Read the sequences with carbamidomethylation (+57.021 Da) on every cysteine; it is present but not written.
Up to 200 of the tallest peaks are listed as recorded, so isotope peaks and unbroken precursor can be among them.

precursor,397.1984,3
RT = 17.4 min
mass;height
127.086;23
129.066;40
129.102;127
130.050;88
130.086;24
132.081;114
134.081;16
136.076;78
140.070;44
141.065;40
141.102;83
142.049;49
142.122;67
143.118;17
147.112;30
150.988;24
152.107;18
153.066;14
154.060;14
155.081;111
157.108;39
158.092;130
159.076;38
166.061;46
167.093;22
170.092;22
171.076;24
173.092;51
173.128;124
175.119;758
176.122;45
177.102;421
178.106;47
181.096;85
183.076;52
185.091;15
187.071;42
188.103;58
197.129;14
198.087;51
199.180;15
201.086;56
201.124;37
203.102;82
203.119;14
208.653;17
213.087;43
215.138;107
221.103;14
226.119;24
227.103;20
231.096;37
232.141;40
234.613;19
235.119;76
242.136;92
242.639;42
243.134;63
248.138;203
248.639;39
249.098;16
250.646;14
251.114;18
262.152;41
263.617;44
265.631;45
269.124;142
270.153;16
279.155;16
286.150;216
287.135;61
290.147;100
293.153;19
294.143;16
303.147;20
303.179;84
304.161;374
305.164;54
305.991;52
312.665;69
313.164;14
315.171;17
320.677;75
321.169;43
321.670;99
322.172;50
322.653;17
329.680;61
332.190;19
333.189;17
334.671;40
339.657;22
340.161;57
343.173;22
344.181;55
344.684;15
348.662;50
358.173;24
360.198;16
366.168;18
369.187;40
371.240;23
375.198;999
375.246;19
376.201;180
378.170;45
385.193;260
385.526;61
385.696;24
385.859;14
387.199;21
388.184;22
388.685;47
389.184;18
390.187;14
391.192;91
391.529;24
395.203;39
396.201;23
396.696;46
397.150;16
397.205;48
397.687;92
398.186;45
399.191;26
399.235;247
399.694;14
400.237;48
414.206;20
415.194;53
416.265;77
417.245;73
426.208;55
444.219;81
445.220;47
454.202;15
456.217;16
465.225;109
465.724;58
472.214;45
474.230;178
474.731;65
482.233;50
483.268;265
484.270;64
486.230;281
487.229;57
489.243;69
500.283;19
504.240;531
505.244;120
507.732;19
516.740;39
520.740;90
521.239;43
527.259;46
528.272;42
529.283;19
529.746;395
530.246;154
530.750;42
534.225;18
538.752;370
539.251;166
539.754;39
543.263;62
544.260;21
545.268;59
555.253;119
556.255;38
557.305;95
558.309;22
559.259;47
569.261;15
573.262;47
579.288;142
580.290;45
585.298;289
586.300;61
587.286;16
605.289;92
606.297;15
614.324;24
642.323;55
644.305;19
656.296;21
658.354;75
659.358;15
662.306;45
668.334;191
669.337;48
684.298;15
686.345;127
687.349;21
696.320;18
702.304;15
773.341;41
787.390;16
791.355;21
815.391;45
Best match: LERQ[Deamidated]GTEAQ[Deamidated]R
Reliability: 0.99
PTMs: deamidation on Q4 and deamidation on Q9 | Elemental formula: C47H80N16O20 | Monoisotopic mass: 1188.5735 Da | Mass error: -0.1 ppm | Bonds covered: 9 of 9 | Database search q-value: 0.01 | Protein match: Filensin (BFSP1, Q12934) | Location: 109-118 | Organism: Homo sapiens | Measured neutral mass: 1188.573 Da
Peak labels:
internal GT-H2O: 141.065
y1-H2O: 157.108
y1-NH3: 158.092
internal GT: 159.076
internal EA-CO: 173.092
y1: 175.119
y1 M+1: 176.122
internal EA-H2O: 183.076
internal Q[Deamidated]G: 187.071
y3++: 188.103
internal EA: 201.086
internal TE-CO: 203.102
internal TE-H2O: 213.087
a2: 215.138
internal TE: 231.096
b2: 243.134
y2-H2O: 286.150
y2-NH3: 287.135
b5++: 293.153
y5-H2O++: 294.143
y5++: 303.147
y2: 304.161
y2 M+1: 305.164
y6-H2O++: 322.653
b6-H2O++: 334.671
internal RQ[Deamidated]G: 343.173
y3-NH3: 358.173
a3: 371.240
y3: 375.198
y3 M+1: 376.201
precursor-H2O+++: 391.192
precursor-H2O+++ M+1: 391.529
b3: 399.235
b3 M+1: 400.237
internal ERQ[Deamidated]: 415.194
internal RQ[Deamidated]GT: 444.219
internal RQ[Deamidated]GT M+1: 445.220
y8-H2O++: 465.225
y8-H2O++ M+1: 465.724
internal ERQ[Deamidated]G: 472.214
y8++: 474.230
y8++ M+1: 474.731
y4-H2O: 486.230
y4-H2O M+1: 487.229
a4: 500.283
y4: 504.240
y4 M+1: 505.244
b4: 528.272
y9-H2O++: 529.746
y9-H2O++ M+1: 530.246
y9-H2O++ M+2: 530.750
y9++: 538.752
y9++ M+1: 539.251
y9++ M+2: 539.754
a5: 557.305
a5 M+1: 558.309
b5: 585.298
b5 M+1: 586.300
y5: 605.289
y5 M+1: 606.297
a6: 658.354
a6 M+1: 659.358
y6: 662.306
b6-H2O: 668.334
b6-H2O M+1: 669.337
b6: 686.345
b6 M+1: 687.349
y7-H2O: 773.341
a7: 787.390
y7: 791.355
b7: 815.391

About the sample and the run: Organism: Homo sapiens. Proteins were digested with trypsin. The measurements used Q Exactive as the mass spectrometer and HCD for fragmentation.